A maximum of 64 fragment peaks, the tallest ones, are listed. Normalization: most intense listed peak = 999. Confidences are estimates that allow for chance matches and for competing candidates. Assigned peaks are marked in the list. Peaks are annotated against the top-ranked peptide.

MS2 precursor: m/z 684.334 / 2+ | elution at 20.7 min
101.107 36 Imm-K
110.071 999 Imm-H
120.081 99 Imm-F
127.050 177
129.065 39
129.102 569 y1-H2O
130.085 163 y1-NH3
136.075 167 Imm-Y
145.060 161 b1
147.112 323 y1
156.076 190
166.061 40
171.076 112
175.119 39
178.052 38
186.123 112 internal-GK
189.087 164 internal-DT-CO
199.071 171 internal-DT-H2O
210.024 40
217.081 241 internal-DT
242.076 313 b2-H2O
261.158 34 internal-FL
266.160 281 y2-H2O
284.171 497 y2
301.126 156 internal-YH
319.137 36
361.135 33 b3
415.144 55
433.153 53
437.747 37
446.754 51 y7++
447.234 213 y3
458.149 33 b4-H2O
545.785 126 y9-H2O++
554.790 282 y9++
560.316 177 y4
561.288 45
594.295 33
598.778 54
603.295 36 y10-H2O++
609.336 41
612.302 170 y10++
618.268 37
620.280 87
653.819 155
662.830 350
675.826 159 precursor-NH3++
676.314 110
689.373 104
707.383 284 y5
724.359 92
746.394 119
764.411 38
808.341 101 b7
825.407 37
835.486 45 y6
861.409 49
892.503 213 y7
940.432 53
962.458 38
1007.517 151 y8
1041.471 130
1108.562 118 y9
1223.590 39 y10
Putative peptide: [Carbamyl]-TDTDGKFLYHK - fairly confident, 90%
Modifications: carbamylation on the N-terminus; Molecular formula: C61H90N16O20; Calculated mass: 1366.6517 Da; Intensity explained: 73%; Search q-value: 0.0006; Source protein: Protein AMBP (AMBP, P02760); Taxon: Homo sapiens

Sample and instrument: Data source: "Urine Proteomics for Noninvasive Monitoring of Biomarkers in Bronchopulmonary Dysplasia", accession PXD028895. Organism(s): Homo sapiens. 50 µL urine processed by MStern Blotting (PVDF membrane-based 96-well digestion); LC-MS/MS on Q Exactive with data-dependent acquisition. Sample conditions: material: urine; time: within 72 hours of birth; extract: MStern Blotting tryptic digest. The enzyme used for digestion was trypsin. Tandem mass spectra were obtained on Q Exactive by means of HCD fragmentation.